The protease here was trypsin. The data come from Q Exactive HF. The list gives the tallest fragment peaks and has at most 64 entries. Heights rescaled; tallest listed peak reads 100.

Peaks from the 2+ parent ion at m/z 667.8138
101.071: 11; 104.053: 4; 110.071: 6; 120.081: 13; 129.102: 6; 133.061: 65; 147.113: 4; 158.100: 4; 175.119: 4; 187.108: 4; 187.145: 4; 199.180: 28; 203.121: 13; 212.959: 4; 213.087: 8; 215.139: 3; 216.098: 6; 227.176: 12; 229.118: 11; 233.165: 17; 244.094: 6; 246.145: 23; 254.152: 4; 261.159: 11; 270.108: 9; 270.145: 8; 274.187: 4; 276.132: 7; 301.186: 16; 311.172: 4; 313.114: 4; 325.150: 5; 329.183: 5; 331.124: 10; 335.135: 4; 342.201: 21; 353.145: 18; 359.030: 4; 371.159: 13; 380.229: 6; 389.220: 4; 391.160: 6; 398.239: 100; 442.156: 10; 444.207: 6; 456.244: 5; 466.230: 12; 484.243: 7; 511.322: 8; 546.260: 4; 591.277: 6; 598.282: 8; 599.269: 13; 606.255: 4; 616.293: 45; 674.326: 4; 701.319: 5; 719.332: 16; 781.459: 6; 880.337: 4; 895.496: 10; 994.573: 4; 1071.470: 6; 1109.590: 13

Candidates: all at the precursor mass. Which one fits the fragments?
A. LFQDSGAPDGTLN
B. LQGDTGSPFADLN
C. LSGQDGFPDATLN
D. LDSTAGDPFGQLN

Choice A, LFQDSGAPDGTLN.

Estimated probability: 99%
Fragment matches: 101.071 is Q immonium, 120.081 is F immonium, 133.061 is y(1), 216.098 is int(SGA), 229.118 is y(2)-NH3, 233.165 is a(2), 246.145 is y(2), 261.159 is b(2), 270.108 is int(PDG), 313.114 is int(QDS-H2O), 329.183 is y(3)-H2O, 331.124 is int(QDS), 389.220 is b(3), 391.160 is int(FQD), 484.243 is int(PDGTL), 591.277 is b(5), 598.282 is y(6)-H2O, 599.269 is y(6)-NH3, 616.293 is y(6), 701.319 is b(7)-H2O, 719.332 is b(7), 1071.470 is b(11)-H2O